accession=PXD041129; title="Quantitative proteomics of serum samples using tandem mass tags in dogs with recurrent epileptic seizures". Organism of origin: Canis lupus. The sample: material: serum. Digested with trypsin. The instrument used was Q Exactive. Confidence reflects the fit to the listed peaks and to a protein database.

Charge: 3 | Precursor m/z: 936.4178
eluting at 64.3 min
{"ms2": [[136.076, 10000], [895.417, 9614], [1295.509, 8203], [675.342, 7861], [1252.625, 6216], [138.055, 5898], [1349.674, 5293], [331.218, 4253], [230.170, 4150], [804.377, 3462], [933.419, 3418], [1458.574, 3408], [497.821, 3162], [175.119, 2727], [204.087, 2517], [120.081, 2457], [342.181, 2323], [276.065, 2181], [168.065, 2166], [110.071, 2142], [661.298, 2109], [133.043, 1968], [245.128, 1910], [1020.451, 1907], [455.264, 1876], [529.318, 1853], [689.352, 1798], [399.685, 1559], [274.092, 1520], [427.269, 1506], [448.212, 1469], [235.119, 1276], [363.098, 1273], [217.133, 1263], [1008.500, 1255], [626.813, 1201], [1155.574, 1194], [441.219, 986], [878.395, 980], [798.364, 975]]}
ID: (+229.16)-TPTC(+57.02)DESC(+57.02)DYPPFLPHGYHER (prob. 99%)
Theoretical neutral mass: 2806.2318 Da
Bonds covered: 16 of 20
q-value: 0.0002
Measured neutral mass: 2806.232 Da
Residues whose order the peaks leave open: P2-T3, C8-D9, G17-Y18, H19-E20
Ions assigned:
- H immonium, 110.071
- F immonium, 120.081
- C(cam) immonium, 133.043
- Y immonium, 136.076
- y1, 175.119
- int(PF-CO), 217.133
- whole tag, 230.170
- int(PH), 235.119
- int(PF), 245.128
- int(C(+57.02)D), 276.065
- b1, 331.218
- int(PPF), 342.181
- int(SC(+57.02)D), 363.098
- y6++, 399.685
- y3, 441.219
- y7++, 448.212
- int(PPFL), 455.264
- b3, 529.318
- y10++, 626.813
- y5, 661.298
- y11++, 675.342
- b4, 689.352
- y6, 798.364
- b5, 804.377
- y7-NH3, 878.395
- y7, 895.417
- b6, 933.419
- y8, 1008.500
- b7, 1020.451
- y9, 1155.574
- y10, 1252.625
- b9, 1295.509
- y11, 1349.674
- b10, 1458.574